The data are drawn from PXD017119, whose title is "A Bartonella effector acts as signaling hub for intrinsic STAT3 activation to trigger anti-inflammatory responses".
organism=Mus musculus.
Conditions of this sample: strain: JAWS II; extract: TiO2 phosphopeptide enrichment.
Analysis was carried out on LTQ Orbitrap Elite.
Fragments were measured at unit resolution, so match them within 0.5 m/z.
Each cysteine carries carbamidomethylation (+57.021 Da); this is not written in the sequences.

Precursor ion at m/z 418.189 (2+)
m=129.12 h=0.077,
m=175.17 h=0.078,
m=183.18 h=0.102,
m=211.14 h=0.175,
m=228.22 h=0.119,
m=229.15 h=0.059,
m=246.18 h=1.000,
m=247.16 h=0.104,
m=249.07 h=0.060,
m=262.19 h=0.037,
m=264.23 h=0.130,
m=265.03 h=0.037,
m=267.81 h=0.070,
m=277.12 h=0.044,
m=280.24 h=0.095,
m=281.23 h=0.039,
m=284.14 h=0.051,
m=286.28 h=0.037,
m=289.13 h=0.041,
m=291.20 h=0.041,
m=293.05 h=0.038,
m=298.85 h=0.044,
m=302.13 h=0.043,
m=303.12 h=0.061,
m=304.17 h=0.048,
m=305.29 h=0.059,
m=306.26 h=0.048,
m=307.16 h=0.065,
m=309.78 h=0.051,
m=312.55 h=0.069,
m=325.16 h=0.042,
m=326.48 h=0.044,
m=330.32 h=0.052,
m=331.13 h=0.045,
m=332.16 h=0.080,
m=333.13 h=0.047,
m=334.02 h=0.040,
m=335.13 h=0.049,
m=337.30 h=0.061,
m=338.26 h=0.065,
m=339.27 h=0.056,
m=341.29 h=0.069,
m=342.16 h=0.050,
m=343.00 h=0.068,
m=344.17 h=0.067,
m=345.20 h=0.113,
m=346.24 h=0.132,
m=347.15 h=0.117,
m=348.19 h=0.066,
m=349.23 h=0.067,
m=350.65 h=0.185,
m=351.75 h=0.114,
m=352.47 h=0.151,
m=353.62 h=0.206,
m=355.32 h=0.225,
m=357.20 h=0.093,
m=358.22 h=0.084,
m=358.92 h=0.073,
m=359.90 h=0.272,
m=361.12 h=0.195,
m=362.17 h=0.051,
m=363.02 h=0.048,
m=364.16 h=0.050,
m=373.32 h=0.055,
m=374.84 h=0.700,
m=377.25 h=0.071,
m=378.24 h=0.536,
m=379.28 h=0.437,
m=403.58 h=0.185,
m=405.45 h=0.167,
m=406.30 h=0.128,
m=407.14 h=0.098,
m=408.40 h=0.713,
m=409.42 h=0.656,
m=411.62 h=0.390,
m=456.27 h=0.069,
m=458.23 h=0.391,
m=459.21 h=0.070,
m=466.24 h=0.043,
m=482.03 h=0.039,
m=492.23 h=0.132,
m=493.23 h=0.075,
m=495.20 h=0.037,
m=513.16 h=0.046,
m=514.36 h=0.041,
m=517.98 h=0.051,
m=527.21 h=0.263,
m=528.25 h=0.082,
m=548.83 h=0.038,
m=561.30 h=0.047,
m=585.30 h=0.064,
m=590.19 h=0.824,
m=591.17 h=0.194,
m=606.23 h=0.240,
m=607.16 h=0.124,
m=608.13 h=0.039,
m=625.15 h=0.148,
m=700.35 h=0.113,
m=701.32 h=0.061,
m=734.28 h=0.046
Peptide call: PLS(ph)PDAR
Match confidence: 80%
Alternatives: LPS(ph)PDAR, 15%
Observed mass: 834.363 Da
Annotated peaks, taking the likeliest candidate: 175.17 = y1+; 183.18 = a2+; 211.14 = b2+; 228.22 = y2-H2O+; 246.18 = y2+; 280.24 = b3-H3PO4+; 377.25 = b4-H3PO4+; 378.24 = b3+; 458.23 = y4+; 459.21 = y4+ 13C; 492.23 = b5-H3PO4+; 527.21 = y5-H3PO4+; 528.25 = y5-H3PO4+ 13C; 590.19 = b5+; 591.17 = b5+ 13C; 625.15 = y5+